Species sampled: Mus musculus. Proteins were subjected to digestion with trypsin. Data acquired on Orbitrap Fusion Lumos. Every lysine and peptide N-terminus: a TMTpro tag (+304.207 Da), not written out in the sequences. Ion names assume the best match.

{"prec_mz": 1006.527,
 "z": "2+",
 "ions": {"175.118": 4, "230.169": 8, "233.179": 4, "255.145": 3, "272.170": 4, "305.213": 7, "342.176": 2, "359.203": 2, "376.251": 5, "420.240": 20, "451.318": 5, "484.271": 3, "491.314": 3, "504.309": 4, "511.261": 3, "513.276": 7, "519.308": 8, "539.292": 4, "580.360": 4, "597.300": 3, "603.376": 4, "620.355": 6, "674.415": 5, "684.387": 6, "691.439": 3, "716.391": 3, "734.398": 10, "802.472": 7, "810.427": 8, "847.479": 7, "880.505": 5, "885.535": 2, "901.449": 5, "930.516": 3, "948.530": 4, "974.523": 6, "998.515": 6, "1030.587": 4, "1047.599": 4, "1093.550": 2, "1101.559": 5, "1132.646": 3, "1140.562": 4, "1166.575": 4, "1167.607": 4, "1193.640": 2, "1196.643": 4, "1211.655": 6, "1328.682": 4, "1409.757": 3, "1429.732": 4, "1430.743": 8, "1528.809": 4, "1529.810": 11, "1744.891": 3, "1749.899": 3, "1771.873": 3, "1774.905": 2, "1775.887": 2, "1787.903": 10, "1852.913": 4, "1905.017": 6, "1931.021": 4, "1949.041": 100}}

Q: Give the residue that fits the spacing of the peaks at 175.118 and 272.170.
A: The match is proline (P): gap 97.052, residue mass 97.053.

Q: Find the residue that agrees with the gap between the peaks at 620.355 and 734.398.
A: The observed gap, 114.043, agrees with the residue mass of asparagine (N), 114.043.

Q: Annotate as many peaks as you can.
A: 420.240 -> b1+ | 734.398 -> b4+ | 519.308 -> b2+ | 305.213 -> cleaved tag | 847.479 -> b5+ | 620.355 -> b3+ | 974.523 -> precursor-CH4SO++ | 901.449 -> y9-CH4SO+ | 1101.559 -> y11-CH4SO+ | 1047.599 -> b7+ | 948.530 -> b6+ | 175.118 -> y1+ | 539.292 -> y5-CH4SO+ | 1528.809 -> y15-CH4SO+ | 1429.732 -> y14-CH4SO+ | 272.170 -> y2+ | 930.516 -> b6-H2O+ | 1409.757 -> b11+ | 255.145 -> y2-NH3+ | 716.391 -> b4-H2O+ | 491.314 -> a2+ | 359.203 -> y3+ | 342.176 -> y3-NH3+

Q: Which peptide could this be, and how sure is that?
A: DVTNLTVGGFTPM(+15.99)SPR
Reliability: confident

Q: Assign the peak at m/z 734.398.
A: At m/z 734.398: b4+, corresponding to the first 4 residues (DVTN), charge 1+.